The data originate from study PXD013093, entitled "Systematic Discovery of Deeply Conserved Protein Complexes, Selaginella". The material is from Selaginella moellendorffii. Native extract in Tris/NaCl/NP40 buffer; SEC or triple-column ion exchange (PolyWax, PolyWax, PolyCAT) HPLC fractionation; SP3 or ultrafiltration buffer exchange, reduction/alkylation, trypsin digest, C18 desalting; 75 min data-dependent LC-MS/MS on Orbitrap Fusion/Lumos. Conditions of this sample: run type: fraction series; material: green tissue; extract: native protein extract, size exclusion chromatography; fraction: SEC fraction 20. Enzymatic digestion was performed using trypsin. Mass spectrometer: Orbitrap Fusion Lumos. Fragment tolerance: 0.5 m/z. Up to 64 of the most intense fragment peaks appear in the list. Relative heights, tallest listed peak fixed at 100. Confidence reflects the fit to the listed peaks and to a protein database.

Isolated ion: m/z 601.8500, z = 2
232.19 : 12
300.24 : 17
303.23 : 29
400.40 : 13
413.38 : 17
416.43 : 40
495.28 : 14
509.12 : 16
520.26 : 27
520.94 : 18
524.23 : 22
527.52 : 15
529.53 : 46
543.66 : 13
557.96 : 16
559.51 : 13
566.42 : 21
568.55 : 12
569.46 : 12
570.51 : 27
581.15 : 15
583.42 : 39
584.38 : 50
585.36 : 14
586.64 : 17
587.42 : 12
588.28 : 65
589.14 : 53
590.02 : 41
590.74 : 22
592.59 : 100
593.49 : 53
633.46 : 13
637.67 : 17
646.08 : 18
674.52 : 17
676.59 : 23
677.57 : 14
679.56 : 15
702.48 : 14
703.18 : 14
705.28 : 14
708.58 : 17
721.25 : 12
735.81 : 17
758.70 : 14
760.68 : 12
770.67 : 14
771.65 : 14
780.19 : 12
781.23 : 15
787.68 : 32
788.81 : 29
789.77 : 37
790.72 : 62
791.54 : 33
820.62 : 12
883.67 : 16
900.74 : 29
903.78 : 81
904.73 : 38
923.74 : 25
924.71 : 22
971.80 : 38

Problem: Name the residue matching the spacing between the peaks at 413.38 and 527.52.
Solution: Measured gap 114.14 versus residue mass 114.04: a match to asparagine (N).

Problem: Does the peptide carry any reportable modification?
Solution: None.

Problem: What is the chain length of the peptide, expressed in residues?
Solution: 11 residues in total.

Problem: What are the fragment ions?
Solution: 300.24 [b3] | 303.23 [y3] | 413.38 [b4] | 416.43 [y4] | 509.12 [y9++] | 527.52 [b5] | 529.53 [y5] | 592.59 [p-H2O++] | 674.52 [b6] | 676.59 [y6] | 787.68 [b7] | 790.72 [y7] | 791.54 [y7 13C] | 883.67 [b8-NH3] | 900.74 [b8] | 903.78 [y8] | 904.73 [y8 13C] | 971.80 [b9]

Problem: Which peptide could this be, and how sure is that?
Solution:
  DAILNFIIAGR (prob. 0.99)

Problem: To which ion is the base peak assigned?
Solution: The peak at m/z 592.59 is p-H2O++: the whole peptide after loss of water.

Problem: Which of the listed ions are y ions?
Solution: y3, y4, y5, y6, y7, y8 and y9.

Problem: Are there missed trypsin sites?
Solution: No site was missed.